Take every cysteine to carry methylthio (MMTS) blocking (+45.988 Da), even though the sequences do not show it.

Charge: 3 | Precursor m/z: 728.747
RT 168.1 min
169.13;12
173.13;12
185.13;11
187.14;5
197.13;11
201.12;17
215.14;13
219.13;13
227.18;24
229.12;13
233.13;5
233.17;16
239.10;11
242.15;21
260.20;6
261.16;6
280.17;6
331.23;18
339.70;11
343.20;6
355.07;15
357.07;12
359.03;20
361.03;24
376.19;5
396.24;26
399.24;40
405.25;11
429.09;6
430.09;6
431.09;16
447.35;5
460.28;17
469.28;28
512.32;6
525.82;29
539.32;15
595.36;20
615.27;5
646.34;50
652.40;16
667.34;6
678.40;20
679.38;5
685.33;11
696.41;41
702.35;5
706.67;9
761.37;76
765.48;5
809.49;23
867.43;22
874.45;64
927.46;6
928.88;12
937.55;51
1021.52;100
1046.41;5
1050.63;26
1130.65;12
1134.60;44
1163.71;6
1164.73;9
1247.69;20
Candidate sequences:
- KQAAPVTLQLLFLDGEEALK | 0.99
PTMs: none
Chemical formula: C100H166N24O30
Explained intensity: 77%
Cleavages seen: 13 of 19
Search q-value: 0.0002
Precursor neutral mass: 2183.219 Da
Identified fragments: 169.13: int. PV-CO, 173.13: int. VT-CO, 185.13: int. AL, 187.14: int. TL-CO, 197.13: int. PV, 201.12: int. VT, 215.14: int. TL, 227.18: int. LL, 229.12: int. LD, 233.17: int. LF-CO, 242.15: int. LQ, 260.20: y2, 261.16: int. LF, 331.23: y3, 339.70: b7-H2O++, 343.20: int. TLQ, 376.19: int. FLD, 396.24: b8-H2O++, 399.24: b4, 405.25: b8++, 460.28: y4, 469.28: b9++, 525.82: b10++, 539.32: int. PVTLQ, 595.36: b6, 646.34: y6, 652.40: int. PVTLQL, 679.38: b7-NH3, 696.41: b7, 761.37: y7, 809.49: b8, 874.45: y8, 937.55: b9, 1021.52: y9, 1050.63: b10, 1134.60: y10, 1163.71: b11, 1247.69: y11

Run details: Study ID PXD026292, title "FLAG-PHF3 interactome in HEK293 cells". Taxon: Homo sapiens. Protease used: trypsin. Measured on Q Exactive (HCD).